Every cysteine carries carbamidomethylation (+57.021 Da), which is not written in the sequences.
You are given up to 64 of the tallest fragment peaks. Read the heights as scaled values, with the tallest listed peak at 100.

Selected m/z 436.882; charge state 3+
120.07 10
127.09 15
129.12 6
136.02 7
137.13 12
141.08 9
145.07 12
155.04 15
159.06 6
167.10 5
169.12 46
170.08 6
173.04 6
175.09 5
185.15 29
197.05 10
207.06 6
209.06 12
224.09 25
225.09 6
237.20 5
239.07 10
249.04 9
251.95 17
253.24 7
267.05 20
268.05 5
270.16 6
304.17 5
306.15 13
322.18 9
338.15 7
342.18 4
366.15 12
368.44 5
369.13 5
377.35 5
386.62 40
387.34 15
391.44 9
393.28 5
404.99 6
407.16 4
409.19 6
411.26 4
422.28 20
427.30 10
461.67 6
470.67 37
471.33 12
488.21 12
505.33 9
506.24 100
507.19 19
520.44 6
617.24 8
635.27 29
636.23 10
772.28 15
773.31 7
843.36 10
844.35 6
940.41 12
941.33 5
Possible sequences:
1. DGPVPAHEPSHR[Label:13C(6)15N(4)] [99%]
Modified residues: a heavy SILAC label on R12; Theoretical neutral mass: 1307.6246 Da; Protein: Coiled-coil domain-containing protein 9 (CCDC9, Q9Y3X0); Protein positions: 304-315
Peaks accounted for: 145.07 = a2 | 155.04 = b2-H2O | 167.10 = y1-H2O | 173.04 = b2 | 185.15 = y1 | 270.16 = b3 | 304.17 = y2-H2O | 322.18 = y2 | 369.13 = b4 | 386.62 = y6²⁺ | 409.19 = y3 | 422.28 = y7²⁺ | 461.67 = y8-H2O²⁺ | 470.67 = y8²⁺ | 488.21 = y4-H2O | 506.24 = y4 | 507.19 = y4 M+1 | 520.44 = y9²⁺ | 617.24 = y5-H2O | 635.27 = y5 | 636.23 = y5 M+1 | 772.28 = y6 | 773.31 = y6 M+1 | 843.36 = y7 | 844.35 = y7 M+1 | 940.41 = y8 | 941.33 = y8 M+1

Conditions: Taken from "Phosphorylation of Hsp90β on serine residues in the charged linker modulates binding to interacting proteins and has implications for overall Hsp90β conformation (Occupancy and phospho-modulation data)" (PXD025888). The sample was prepared from Homo sapiens. The data come from Orbitrap Fusion. Fragment tolerance: 0.5 m/z.